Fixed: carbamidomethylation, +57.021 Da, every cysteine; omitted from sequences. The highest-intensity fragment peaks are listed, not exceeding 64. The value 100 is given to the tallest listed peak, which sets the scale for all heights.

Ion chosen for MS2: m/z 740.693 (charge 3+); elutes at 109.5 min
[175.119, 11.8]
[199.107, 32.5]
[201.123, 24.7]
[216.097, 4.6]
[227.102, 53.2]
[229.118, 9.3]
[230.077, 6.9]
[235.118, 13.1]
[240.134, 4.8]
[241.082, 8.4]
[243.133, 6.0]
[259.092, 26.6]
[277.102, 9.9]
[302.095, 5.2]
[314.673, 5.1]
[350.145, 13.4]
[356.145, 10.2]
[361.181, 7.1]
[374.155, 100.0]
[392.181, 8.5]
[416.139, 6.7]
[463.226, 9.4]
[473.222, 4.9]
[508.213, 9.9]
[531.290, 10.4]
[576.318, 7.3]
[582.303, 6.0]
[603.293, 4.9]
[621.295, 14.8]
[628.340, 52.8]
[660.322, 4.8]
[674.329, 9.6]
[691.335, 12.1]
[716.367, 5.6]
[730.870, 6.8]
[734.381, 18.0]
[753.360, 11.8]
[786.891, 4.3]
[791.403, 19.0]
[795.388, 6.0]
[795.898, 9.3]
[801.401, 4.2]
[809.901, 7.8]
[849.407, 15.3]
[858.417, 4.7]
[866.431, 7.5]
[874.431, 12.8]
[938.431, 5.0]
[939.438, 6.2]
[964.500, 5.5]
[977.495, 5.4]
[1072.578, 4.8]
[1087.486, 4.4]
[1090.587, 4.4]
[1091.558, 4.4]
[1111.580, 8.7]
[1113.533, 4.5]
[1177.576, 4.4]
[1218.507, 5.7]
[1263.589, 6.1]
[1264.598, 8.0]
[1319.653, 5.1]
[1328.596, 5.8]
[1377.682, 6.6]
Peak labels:
m/z 259.092: y2-H2O+
m/z 277.102: y2+
m/z 302.095: DGE internal
m/z 350.145: PHD internal
m/z 356.145: y3-H2O+
m/z 374.155: y3+
m/z 416.139: NDGE internal
m/z 463.226: PHDL internal
m/z 473.222: y4+
m/z 508.213: b5+
m/z 603.293: b6-H2O+
m/z 621.295: b6+
m/z 660.322: b12++
m/z 691.335: PHDLID internal
m/z 716.367: b7-H2O+
m/z 734.381: b7+
m/z 753.360: b14++
m/z 809.901: b15++
m/z 849.407: b8+
m/z 874.431: b16++
m/z 977.495: b9+
m/z 1072.578: b10-H2O+
m/z 1090.587: b10+
m/z 1319.653: b12+
Proposed sequence: SAPHDLIDKINDGELEVPEE 0.99
Molecular formula: C95H150N24O37
Calculated monoisotopic mass: 2219.0594 Da
Share of listed intensity explained: 44%
Backbone bonds with an ion: 12 of 19
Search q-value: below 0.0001
Precursor neutral mass: 2219.057 Da
Residues the ladder does not order: S1-D5, N11-D12, G13-E14

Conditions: The origin of the sample is Mytilus edulis. Recorded for this sample: material: digestive gland mitochondria; extract: phosphoprotein enrichment; treatment: normoxic control. The proteins were cleaved with trypsin. Spectrometer: Q Exactive.